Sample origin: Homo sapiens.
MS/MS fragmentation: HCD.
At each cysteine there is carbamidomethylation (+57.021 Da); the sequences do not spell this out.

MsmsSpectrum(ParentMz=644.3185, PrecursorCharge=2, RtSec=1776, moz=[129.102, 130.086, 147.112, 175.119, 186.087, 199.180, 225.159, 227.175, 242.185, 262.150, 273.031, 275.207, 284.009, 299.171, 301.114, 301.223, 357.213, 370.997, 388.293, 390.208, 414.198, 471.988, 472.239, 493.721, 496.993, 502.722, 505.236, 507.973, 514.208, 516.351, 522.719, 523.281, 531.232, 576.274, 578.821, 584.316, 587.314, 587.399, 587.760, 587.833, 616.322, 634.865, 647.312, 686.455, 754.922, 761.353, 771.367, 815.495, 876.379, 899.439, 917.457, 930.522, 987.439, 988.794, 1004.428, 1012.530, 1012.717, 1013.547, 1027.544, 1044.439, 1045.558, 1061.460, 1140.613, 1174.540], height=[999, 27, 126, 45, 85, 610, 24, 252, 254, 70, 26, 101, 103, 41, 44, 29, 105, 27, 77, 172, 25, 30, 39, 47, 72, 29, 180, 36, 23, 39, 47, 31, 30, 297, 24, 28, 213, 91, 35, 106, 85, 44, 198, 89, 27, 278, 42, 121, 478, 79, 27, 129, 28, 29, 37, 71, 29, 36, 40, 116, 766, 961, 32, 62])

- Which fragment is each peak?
  y1 +R 175.119, y2 +S 262.150, y3 +Q 390.208, y4 +D 505.236, y5 +A 576.274, y6 +A 647.312, y7 +N 761.353, y8 +D 876.379, y9++ +Q 502.722, y10 +G 1061.460, y10++ 531.232, y11 +L 1174.540, b2 +IL 227.175, y9-H2O++ 493.721, y10-NH3 1044.439, y10-NH3++ 522.719, a2 199.180, int. GQ 186.087, int. LGQ 299.171, int. GQD 301.114, int. LGQD 414.198

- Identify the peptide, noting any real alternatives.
  ILGQDNAADQSR
Confidence: near certain
Runners-up: nothing close

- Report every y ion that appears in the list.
  y1, y2, y3, y4, y5, y6, y7, y8, y9, y10 and y11.

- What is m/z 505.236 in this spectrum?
  The peak at m/z 505.236 belongs to y4, i.e. the last 4 residues (DQSR), charge 1+.

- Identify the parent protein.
  ER membrane protein complex subunit 3 (EMC3, Q9P0I2), residues 186 to 197.